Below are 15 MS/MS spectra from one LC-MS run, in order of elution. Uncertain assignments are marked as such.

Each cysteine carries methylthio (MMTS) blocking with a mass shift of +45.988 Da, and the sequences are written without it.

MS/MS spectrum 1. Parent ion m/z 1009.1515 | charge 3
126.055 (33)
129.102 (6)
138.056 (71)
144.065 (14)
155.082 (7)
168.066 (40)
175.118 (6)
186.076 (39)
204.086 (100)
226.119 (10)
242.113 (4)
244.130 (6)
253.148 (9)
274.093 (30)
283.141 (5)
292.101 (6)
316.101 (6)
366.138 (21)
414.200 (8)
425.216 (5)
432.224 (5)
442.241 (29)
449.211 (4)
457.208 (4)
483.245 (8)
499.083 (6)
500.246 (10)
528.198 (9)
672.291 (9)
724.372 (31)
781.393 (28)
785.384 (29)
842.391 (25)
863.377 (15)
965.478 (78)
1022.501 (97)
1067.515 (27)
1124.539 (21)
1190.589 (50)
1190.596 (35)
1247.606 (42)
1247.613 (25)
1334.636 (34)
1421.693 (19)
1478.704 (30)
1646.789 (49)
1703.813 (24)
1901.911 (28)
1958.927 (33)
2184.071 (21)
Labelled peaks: GP internal (155.082); y1 (175.118); PQ internal (226.119); b6-NH3^2 (242.113); GPQ internal (283.141); y4-NH3 (425.216); y4 (442.241); y11^2 (483.245); b6 (500.246); b8 (672.291); y8 (724.372); y9 (781.393); b9 (785.384); b10 (842.391); y11 (965.478); y12 (1022.501); b12 (1067.515); b13 (1124.539); y14 (1190.589); y15 (1247.613); y16 (1334.636); y17 (1421.693); y18 (1478.704); y20 (1646.789); y21 (1703.813); y23 (1901.911); y24 (1958.927); y26 (2184.071)
Peptide matches: {"GP[+15.9949]GGSKGDIGPQGPTGPAGSSGPAGPSGPGGAP[+15.9949]GPR": "toss-up"}

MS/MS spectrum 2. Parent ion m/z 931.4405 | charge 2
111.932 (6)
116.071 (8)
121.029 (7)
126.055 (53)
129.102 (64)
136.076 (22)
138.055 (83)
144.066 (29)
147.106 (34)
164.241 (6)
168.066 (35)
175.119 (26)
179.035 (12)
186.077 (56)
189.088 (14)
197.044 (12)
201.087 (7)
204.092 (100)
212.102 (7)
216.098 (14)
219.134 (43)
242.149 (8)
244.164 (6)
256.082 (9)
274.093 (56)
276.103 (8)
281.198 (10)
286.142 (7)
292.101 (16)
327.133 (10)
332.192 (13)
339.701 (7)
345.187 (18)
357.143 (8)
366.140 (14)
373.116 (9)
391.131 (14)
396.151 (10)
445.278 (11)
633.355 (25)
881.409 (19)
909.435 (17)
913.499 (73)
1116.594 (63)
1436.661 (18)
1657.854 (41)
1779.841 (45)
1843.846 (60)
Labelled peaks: y1-H2O (129.102); b2-CH4SO (212.102); b2 (276.103); b3-CH4SO (327.133); y3 (332.192); b3-H2O (373.116); b3 (391.131); y4 (445.278); y6 (633.355)
Peptide matches: {"QM[+15.9949]DQTTQEIHSTLQGK via the M+1 peak": "likely"}

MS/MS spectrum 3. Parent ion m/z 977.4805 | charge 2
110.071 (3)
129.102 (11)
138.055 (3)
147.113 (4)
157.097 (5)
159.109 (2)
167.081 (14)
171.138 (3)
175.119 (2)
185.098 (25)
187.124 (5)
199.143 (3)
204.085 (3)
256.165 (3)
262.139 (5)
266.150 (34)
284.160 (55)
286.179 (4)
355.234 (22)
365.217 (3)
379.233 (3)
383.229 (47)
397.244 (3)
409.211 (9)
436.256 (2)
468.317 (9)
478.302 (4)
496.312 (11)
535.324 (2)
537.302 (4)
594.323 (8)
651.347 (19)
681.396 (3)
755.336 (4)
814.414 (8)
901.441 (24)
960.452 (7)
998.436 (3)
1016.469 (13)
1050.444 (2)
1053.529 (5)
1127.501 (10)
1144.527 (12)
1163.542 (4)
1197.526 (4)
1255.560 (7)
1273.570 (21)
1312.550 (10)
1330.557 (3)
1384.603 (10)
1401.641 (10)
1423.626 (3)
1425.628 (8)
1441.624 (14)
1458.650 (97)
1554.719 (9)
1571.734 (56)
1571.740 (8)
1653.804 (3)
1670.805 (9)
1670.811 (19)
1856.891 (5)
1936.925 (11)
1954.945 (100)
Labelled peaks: y1-H2O (129.102); y1 (147.113); a2 (157.097); b2-H2O (167.081); VV internal (199.143); a3 (256.165); y2 (262.139); b3-H2O (266.150); b3 (284.160); a4 (355.234); b4-H2O (365.217); b4 (383.229); y3 (409.211); a5 (468.317); b5-H2O (478.302); b5 (496.312); b6-H2O (535.324); y4 (537.302); y5 (594.323); y6 (651.347); b7 (681.396); y7 (814.414); y8 (901.441); y9 (1016.469); b10 (1053.529); y10-NH3 (1127.501); y10 (1144.527); y11-H2O (1255.560); y11 (1273.570); y12-NH3 (1384.603); y12 (1401.641); y13-NH3 (1441.624); y13 (1458.650); y14-NH3 (1554.719); y14 (1571.734); y15 (1670.805); y17 (1856.891)
Peptide matches: {"PSVVLGQEQDSYGGKFDK": "near certain"}
PTMs: none | Share of listed intensity explained: 70%

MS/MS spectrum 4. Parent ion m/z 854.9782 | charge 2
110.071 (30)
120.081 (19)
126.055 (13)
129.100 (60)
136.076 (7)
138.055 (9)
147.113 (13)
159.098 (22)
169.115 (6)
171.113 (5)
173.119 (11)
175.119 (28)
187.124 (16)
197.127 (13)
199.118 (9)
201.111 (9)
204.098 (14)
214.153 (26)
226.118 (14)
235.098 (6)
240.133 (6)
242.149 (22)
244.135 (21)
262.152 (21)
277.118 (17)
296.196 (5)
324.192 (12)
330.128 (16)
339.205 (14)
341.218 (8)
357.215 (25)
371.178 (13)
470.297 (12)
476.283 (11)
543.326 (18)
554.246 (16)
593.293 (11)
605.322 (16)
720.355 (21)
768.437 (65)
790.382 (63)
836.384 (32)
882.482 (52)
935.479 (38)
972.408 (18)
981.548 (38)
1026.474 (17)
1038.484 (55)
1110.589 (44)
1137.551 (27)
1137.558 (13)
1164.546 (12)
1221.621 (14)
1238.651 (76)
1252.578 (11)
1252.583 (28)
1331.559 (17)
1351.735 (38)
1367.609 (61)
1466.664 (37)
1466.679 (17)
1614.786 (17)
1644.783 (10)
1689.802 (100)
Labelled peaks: y1 (175.119); b2-H2O (226.118); b3-H2O (339.205); b3 (357.215); b4 (470.297); y5 (543.326); y8 (768.437); y9 (882.482); y10 (981.548); y11 (1110.589); y12-NH3 (1221.621); y12 (1238.651); y13 (1351.735)
Peptide matches: {"DKLIQEVNPGAPTVAR via the M+1 peak": "near certain"}
PTMs: none | Share of listed intensity explained: 29%

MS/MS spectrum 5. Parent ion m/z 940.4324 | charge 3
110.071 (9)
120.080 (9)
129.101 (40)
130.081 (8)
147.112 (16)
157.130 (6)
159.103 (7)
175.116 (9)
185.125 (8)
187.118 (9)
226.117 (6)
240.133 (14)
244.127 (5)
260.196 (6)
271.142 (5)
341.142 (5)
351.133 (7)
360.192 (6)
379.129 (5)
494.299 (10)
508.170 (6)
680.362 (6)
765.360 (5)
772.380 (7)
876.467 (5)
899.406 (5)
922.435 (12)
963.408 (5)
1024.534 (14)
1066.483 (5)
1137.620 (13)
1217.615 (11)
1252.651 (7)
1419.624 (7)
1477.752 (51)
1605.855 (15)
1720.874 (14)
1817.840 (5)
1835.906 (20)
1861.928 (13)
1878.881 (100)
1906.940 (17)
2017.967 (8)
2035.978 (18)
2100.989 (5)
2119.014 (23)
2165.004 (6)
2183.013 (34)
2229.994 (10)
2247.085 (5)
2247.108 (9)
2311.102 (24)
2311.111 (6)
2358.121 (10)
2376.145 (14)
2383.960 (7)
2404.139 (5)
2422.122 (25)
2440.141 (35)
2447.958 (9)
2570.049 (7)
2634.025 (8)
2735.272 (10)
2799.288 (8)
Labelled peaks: imm F (120.080); y1-H2O (129.101); y1 (147.112); PQ internal (226.117); DK internal (244.127); y2 (260.196); y4 (494.299); y6 (680.362); y9 (1024.534); y10 (1137.620); y11 (1252.651); y13 (1477.752); y14 (1605.855); y15 (1720.874); y16 (1835.906); y17 (1906.940); y18-H2O (2017.967); y18 (2035.978); y19-CH4SO (2119.014); y19-H2O (2165.004); y19 (2183.013); y20-CH4SO (2247.108); y20 (2311.111); y21-CH4SO (2376.145); y21-H2O (2422.122); y21 (2440.141)
Peptide matches: {"GGCIEKM[+15.9949]EADDKPQDLSEKADSFIK via the M+3 peak": "near certain"}
PTMs: oxidation on M7 | Share of listed intensity explained: 52%

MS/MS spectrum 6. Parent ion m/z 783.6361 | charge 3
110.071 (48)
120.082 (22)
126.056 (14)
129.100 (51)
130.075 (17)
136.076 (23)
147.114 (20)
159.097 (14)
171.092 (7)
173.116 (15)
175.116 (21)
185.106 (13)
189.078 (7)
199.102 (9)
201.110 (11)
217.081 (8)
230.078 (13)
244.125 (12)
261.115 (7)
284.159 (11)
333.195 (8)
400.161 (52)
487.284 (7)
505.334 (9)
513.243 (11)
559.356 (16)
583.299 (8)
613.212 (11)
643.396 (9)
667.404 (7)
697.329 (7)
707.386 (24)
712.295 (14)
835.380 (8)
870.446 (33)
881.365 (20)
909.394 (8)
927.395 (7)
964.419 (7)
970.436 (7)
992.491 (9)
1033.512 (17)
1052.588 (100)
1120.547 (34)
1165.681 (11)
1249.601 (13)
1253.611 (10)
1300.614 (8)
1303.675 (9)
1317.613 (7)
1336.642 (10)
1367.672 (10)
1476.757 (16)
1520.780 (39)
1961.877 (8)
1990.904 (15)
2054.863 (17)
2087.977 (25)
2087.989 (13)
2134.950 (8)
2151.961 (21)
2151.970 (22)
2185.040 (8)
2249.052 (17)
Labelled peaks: imm H (110.071); imm F (120.082); y1 (147.114); b2 (217.081); b8^2 (400.161); b6 (613.212); b7 (712.295); y7 (881.365); b9 (927.395)
Peptide matches: {"DTHSGDVSQCELM[+15.9949]TCEFAHK via the M+3 peak": "toss-up"}

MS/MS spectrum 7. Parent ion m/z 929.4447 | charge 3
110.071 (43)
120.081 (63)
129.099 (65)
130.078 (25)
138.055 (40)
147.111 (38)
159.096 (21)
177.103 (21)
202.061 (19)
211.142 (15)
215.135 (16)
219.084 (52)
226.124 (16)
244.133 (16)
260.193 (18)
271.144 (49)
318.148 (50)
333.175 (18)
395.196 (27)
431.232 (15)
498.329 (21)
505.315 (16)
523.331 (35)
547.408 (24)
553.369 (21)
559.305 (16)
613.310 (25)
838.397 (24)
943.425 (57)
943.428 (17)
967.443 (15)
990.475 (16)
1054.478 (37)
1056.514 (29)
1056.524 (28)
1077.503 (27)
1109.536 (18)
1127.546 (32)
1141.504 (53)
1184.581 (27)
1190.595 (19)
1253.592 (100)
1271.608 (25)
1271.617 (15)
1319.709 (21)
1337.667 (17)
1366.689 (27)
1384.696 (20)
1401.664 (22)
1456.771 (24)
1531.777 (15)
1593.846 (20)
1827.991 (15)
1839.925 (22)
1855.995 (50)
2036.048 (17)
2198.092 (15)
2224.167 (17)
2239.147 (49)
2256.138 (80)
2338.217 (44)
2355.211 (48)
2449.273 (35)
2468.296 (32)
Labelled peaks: imm H (110.071); imm F (120.081); y1 (147.111); y3 (395.196); b6 (613.310); y7 (838.397); b9 (943.428); y8 (967.443); y9-CH4SO (990.475); y9 (1054.478); b10 (1056.514); y10-CH4SO (1077.503); b11-H2O (1109.536); b11 (1127.546); y10 (1141.504); b12 (1184.581); y11-CH4SO (1190.595); b13-H2O (1253.592); b13 (1271.608); y12-CH4SO (1337.667); b14-H2O (1366.689); b14 (1384.696); y12 (1401.664); b15 (1531.777)
Peptide matches: {"HYALGASQDLAGSLFLSSESEQVM[+15.9949]TK via the M+1 peak": "near certain"}
PTMs: oxidation on M24 | Share of listed intensity explained: 38%

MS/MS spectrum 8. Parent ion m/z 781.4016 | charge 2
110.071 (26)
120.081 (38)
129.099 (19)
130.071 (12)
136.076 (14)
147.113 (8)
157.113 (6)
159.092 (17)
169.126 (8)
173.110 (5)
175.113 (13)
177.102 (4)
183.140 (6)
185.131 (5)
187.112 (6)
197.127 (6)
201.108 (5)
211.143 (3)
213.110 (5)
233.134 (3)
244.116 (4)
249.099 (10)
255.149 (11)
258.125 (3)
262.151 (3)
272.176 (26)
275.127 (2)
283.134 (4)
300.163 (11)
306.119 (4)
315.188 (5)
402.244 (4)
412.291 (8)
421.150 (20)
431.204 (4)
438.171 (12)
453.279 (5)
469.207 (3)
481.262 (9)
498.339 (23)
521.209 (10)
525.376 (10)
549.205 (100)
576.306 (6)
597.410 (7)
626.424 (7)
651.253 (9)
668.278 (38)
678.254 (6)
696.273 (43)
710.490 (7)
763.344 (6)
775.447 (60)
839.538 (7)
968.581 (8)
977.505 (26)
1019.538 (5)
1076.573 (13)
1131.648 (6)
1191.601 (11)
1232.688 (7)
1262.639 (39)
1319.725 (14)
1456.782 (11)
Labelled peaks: imm Y (136.076); imm W (159.092); a2 (272.176); y4 (402.244); y7 (775.447); y9 (977.505); y10 (1076.573); y11 (1191.601); y12 (1262.639)
Peptide matches: {"WLADVSDPLYVAGR": "very likely"}
PTMs: none | Share of listed intensity explained: 25%

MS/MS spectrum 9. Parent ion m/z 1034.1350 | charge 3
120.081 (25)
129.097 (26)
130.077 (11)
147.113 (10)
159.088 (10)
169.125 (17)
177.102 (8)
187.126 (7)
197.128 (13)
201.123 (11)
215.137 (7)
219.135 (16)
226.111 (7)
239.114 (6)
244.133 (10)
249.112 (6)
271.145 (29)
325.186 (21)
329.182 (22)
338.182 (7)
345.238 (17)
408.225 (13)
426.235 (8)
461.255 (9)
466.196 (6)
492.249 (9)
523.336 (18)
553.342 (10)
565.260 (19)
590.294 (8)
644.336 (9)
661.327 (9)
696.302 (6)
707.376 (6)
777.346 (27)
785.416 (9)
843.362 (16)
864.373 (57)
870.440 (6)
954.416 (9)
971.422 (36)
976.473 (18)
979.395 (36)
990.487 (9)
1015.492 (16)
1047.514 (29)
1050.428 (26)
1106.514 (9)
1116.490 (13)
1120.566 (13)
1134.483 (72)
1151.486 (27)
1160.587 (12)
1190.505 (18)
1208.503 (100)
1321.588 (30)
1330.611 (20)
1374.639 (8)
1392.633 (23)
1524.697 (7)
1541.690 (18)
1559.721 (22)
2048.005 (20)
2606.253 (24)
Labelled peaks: imm F (120.081); PV internal (197.128); b2 (201.123); PVQ internal (325.186); VQT internal (329.182); b3 (338.182); PVQT internal (426.235); y4 (466.196); y5 (565.260); b6 (696.302); y7 (777.346); b7 (843.362); y8 (864.373); b8 (971.422); y9 (979.395); y10 (1050.428); b9-H2O (1116.490); b9 (1134.483); y11 (1151.486); y12-H2O (1190.505); y12 (1208.503); y13 (1321.588); b11 (1330.611); y14-H2O (1374.639); y14 (1392.633); b13-H2O (1541.690); b13 (1559.721)
Peptide matches: {"LSHEDNFQYPVQTFAIGTADSPDVCAAR via the M+2 peak": "near certain"}
PTMs: only the fixed ones | Share of listed intensity explained: 60%

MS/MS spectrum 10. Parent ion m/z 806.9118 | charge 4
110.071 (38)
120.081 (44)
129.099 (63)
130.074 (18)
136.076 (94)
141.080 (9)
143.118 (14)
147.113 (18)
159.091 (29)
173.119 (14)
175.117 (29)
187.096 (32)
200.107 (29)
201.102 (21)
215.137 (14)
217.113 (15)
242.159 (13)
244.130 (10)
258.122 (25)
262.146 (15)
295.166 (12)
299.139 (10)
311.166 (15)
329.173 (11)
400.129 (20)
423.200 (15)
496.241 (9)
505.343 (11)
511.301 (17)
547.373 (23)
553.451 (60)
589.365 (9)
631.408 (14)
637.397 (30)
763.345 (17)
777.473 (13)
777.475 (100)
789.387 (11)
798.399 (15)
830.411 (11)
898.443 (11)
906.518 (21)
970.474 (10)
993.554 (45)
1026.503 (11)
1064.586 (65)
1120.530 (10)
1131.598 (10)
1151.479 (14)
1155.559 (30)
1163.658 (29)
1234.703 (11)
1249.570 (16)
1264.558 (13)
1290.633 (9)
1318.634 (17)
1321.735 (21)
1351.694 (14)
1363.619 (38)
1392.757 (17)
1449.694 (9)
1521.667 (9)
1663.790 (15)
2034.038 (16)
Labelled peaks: imm H (110.071); imm Y (136.076); y1 (175.117); y7 (777.473); y8 (906.518); y9 (993.554); y10 (1064.586); b9 (1120.530); y11 (1163.658); y12 (1234.703); b10 (1249.570); y13 (1321.735); b12 (1363.619); y14 (1392.757)
Peptide matches: {"IVTVEDHYYEGGIGEAVASAVASEPGIVVHR": "very likely"}
PTMs: none | Share of listed intensity explained: 31%

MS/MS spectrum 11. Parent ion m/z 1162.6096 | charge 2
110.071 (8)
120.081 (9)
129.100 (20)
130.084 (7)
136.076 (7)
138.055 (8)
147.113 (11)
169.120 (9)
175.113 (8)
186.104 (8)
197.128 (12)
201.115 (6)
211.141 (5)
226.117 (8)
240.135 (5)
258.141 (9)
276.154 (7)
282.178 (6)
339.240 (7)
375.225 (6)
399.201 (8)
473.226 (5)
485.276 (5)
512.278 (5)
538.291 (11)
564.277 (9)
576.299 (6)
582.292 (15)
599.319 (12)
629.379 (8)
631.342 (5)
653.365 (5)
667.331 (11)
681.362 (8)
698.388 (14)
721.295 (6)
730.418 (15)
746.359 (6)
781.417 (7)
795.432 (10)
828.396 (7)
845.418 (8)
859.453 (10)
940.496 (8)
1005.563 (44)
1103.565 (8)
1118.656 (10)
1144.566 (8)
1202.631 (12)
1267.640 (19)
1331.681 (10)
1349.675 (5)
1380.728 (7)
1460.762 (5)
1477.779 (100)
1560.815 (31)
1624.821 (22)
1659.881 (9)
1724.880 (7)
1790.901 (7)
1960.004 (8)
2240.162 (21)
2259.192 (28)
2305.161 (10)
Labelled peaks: y1-NH3 (130.084); imm Y (136.076); y1 (147.113); y2-H2O (258.141); y2 (276.154); b3-H2O (282.178); PLK internal (339.240); y3 (375.225); GQNV internal (399.201); PICL internal (473.226); b5 (485.276); y4 (538.291); b6-NH3 (582.292); b6 (599.319); PLKEY internal (631.342); y5 (667.331); b7-NH3 (681.362); b7 (698.388); PLKEYV internal (730.418); b8-CH4SO (781.417); y6 (795.432); b8-NH3 (828.396); b8 (845.418); y8 (1005.563); y19-NH3^2 (1103.565); y9 (1118.656); y10 (1267.640); y11 (1380.728); y12-NH3 (1460.762); y12 (1477.779); y13-CH4SO (1560.815); y13 (1624.821); y14-CH4SO (1659.881)
Peptide matches: {"VSLGQNVM[+15.9949]PICLPLKEYVEK via the M+2 peak": "near certain"}
PTMs: oxidation on M8 | Share of listed intensity explained: 62%

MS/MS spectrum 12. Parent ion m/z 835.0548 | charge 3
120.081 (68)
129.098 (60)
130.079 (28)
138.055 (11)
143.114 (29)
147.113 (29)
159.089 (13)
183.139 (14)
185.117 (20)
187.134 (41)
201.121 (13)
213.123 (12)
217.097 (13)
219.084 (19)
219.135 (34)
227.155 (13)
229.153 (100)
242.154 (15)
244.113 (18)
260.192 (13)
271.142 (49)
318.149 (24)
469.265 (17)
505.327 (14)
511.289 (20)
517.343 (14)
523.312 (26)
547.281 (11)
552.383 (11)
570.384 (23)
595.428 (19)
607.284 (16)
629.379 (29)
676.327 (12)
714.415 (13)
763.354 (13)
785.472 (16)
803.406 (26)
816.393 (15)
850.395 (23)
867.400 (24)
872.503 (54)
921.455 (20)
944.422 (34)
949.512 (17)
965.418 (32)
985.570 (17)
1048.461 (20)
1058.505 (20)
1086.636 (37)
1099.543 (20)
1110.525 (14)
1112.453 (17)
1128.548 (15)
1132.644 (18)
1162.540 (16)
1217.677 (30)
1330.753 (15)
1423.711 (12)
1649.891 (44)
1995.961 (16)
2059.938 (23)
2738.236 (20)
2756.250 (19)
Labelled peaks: imm F (120.081); y5 (547.281); y6 (676.327); y7 (763.354); y8 (850.395); b9 (944.422); y9 (965.418); y19-H2O^2 (1048.461); b11-H2O (1110.525); y10 (1112.453); b11 (1128.548)
Peptide matches: {"SPTTDVDIDIAFLM[+15.9949]DSSESTSPR via the M+3 peak": "very likely"}
PTMs: oxidation on M14 | Share of listed intensity explained: 17%

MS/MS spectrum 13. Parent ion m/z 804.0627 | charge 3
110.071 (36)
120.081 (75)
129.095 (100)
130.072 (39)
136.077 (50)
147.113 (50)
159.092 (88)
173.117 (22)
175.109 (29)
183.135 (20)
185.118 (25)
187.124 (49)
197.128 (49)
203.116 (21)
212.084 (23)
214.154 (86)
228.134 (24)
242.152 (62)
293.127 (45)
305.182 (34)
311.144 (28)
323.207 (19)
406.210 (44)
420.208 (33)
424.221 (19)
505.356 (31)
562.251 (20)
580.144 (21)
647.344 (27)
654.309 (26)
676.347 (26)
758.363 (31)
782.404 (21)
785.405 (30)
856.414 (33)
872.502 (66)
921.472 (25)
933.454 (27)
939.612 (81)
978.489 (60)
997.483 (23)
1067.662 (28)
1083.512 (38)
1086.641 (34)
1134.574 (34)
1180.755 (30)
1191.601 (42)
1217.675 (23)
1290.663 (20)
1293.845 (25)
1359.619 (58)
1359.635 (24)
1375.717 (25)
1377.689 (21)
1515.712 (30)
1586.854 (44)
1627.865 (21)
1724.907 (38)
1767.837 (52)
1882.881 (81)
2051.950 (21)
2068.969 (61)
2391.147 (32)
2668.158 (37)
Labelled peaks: imm F (120.081); imm Y (136.077); y1 (147.113); imm W (159.092); a2 (214.154); b2 (242.152); y3 (305.182); b3-H2O (323.207); y4 (420.208); y6 (654.309); y13^2 (758.363); y7 (782.404); y15^2 (856.414); y9 (1083.512); y11 (1359.619); y13 (1515.712); y18-H2O (2051.950)
Peptide matches: {"QIVWN[+0.9840]GPVGVFEWDKYAN[+0.9840]GTK": "likely", "QIVWNGPVGVFEWDKYAN[+0.9840]GTK via the M+1 peak": "long shot"}

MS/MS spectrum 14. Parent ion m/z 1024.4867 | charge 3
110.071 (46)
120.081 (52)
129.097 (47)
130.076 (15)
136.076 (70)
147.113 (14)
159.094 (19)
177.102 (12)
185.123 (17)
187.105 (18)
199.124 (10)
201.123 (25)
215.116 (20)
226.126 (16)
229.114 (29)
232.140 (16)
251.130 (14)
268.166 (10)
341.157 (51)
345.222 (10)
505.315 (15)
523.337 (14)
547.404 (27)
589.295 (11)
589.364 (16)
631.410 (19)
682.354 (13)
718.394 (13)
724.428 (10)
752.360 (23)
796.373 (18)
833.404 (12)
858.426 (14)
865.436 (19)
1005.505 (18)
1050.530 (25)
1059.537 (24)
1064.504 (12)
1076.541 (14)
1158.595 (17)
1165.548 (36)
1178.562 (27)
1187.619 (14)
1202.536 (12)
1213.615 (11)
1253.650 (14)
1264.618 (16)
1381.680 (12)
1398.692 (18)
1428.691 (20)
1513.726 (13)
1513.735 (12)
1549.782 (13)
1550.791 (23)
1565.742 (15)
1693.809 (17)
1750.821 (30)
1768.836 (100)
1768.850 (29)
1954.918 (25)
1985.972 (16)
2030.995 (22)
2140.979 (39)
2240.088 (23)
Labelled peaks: imm H (110.071); imm F (120.081); imm Y (136.076); a2 (201.123); y2-NH3 (215.116); b2 (229.114); y2 (232.140); y5 (589.295); y6 (752.360); y7 (865.436); y9 (1050.530); y10 (1165.548); y11 (1264.618); b14 (1693.809)
Peptide matches: {"VEEDNVNFHFITFTNVDGQLYELDGR": "very likely"}
PTMs: none | Share of listed intensity explained: 29%

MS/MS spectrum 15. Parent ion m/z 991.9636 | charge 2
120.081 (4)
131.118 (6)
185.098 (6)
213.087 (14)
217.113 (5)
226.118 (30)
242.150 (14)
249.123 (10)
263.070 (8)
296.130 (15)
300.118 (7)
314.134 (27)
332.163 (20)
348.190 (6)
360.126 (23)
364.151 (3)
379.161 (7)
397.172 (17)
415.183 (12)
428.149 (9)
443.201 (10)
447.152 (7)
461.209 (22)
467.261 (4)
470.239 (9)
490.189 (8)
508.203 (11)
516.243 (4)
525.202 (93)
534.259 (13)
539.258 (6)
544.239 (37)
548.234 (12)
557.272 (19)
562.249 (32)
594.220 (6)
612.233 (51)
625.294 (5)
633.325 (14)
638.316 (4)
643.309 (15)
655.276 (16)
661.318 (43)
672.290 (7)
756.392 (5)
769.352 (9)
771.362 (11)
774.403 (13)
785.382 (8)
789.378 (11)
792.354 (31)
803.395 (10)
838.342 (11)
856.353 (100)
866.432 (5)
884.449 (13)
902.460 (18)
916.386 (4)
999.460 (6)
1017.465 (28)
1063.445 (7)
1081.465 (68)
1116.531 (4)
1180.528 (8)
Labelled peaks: imm F (120.081); b2 (242.150); y2-CH4SO (249.123); SPD internal (300.118); PDT internal (314.134); PFS internal (332.163); TFV internal (348.190); y3-CH4SO (364.151); PDTT internal (415.183); y3 (428.149); SPDM[+15.9949] internal (447.152); PQPF internal (470.239); y4 (525.202); PFSPD internal (544.239); y5-CH4SO (548.234); PQPFS internal (557.272); PDTTF internal (562.249); y5-H2O (594.220); y5 (612.233); b6-H2O (638.316); PDTTFV internal (661.318); b7-H2O (785.382); y7-CH4SO (792.354); b7 (803.395); y7-H2O (838.342); y7 (856.353); b8-H2O (884.449); b8 (902.460); y9-CH4SO (1017.465); y9-H2O (1063.445); y9 (1081.465); y10-CH4SO (1116.531); y10 (1180.528)
Peptide matches: {"IQPDTTFVPQPFSPDM[+15.9949]F": "very likely"}
PTMs: oxidation on M16 | Share of listed intensity explained: 69%

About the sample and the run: Species: Acipenser baerii. Seminal plasma by double centrifugation, 3 kDa concentration; TCEP reduction, MMTS alkylation, trypsin digestion, HLB desalting; Evosep One with C18 column, Orbitrap Exploris 480 DDA HCD, four MS1 ranges (350-600, 600-800, 800-1400, 350-1400 m/z). Sample conditions: material: seminal plasma; treatment: LH-RH injection. Digest: trypsin. Instrument = Orbitrap Exploris 480.